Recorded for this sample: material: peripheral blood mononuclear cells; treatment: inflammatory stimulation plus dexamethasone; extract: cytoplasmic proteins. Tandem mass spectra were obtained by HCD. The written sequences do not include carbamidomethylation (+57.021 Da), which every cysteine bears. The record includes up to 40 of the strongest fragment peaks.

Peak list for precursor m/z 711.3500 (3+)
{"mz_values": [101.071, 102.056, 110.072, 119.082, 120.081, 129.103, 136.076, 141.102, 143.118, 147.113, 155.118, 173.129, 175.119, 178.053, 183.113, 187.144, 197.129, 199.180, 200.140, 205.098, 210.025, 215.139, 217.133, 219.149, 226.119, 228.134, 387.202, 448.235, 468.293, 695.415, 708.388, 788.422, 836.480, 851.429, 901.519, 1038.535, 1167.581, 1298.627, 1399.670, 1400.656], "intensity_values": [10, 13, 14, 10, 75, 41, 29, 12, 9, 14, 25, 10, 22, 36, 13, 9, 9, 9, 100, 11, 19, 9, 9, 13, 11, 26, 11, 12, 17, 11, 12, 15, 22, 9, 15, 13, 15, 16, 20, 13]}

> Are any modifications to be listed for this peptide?
Modifications to report: none.

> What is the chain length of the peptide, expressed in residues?
The peptide has 18 residues.

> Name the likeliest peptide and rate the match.
NIGFSTLTMESDKFICIR [highly likely]

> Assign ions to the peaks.
175.119 y1
448.235 y3
708.388 y5
836.480 y6
1038.535 y8
1167.581 y9
1298.627 y10
1399.670 y11
228.134 b2
200.140 a2
187.144 int(TL-CO)
197.129 int(TL-H2O)
205.098 int(GF)
215.139 int(TL)
102.056 imm. E
120.081 imm. F